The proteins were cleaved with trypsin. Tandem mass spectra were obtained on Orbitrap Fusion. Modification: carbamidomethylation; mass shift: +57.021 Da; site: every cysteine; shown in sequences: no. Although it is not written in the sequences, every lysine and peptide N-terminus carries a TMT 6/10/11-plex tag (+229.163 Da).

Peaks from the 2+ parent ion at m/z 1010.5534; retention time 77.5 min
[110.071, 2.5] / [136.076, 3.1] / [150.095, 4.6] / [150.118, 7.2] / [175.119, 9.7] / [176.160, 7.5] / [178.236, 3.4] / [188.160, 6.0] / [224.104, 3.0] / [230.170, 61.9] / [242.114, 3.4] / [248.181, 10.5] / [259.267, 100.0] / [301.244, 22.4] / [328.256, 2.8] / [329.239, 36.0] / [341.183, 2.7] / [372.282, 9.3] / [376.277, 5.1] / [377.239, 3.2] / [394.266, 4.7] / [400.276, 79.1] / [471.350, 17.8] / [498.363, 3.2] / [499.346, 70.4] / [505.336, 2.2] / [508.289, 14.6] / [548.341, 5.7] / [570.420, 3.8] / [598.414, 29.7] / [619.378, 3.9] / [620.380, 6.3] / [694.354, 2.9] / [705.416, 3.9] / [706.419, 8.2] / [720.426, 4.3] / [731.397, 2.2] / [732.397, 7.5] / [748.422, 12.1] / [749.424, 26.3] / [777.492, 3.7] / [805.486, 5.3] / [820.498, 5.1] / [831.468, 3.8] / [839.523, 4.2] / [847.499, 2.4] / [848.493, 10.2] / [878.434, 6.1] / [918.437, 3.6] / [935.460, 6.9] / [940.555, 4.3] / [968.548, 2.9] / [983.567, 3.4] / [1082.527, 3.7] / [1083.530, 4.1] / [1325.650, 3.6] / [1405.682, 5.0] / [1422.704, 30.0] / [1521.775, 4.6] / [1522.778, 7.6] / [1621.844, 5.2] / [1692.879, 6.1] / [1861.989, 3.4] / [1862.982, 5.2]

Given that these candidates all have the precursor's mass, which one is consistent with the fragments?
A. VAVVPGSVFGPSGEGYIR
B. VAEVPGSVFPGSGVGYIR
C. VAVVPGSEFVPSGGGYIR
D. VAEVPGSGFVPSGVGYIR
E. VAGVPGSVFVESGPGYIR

A, that is, VAVVPGSVFGPSGEGYIR. b and y ion matches: 14 for A, 5 for B, 11 for C, 4 for D and 5 for E.

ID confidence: confident
Fragment matches: {"immonium Y": 136.076, "y1": 175.119, "internal PGS-H2O": 224.104, "tag ion": 230.170, "internal PGS": 242.114, "a1": 301.244, "b1": 329.239, "internal VPGS": 341.183, "a2": 372.282, "b2": 400.276, "a3": 471.350, "b3": 499.346, "y4": 508.289, "a4": 570.420, "b4": 598.414, "y6": 694.354, "b7": 839.523, "y8": 878.434, "y9-NH3": 918.437, "y9": 935.460, "y10": 1082.527, "y10 iso1": 1083.530, "y13": 1325.650, "y14-NH3": 1405.682, "y14": 1422.704, "y15": 1521.775, "y15 iso1": 1522.778}